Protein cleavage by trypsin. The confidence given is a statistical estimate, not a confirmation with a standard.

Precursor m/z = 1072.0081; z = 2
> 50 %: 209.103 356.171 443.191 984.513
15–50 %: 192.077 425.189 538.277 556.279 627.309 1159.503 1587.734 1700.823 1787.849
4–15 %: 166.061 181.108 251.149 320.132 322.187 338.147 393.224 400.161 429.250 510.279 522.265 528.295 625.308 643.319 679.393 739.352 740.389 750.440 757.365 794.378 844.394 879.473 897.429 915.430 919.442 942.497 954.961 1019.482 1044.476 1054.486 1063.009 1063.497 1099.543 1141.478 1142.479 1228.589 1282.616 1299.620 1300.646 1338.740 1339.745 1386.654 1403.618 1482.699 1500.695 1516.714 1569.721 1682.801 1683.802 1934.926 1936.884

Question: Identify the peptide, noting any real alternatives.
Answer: AHFSISNSAEDPFIAIHAES [99%]

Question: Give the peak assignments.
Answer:
443.191  y(4)
627.309  y(6)
740.389  y(7)
984.513  y(9)
1099.543  y(10)
1228.589  y(11)
1299.620  y(12)
1386.654  y(13)
1500.695  y(14)
1787.849  y(17)
1934.926  y(18)
209.103  b(2)
356.171  b(3)
556.279  b(5)
643.319  b(6)
757.365  b(7)
844.394  b(8)
915.430  b(9)
1044.476  b(10)
1159.503  b(11)
1403.618  b(13)
1516.714  b(14)
1587.734  b(15)
794.378  b(15)^2
1700.823  b(16)
919.442  b(17)^2
954.961  b(18)^2
1019.482  b(19)^2
1482.699  y(14)-18
425.189  b(4)-18
538.277  b(5)-18
625.308  b(6)-18
739.352  b(7)-18
897.429  b(9)-18
1141.478  b(11)-18
1142.479  b(11)-17
1569.721  b(15)-18
1682.801  b(16)-18
1683.802  b(16)-17
181.108  a(2)
528.295  a(5)
1063.009  precursor-18^2
1063.497  precursor-17^2
251.149  int(IH)
320.132  int(HAE-18)
322.187  int(AIH)
338.147  int(HAE)
393.224  int(AIHA)
429.250  int(PFIA)
679.393  int(PFIAIH)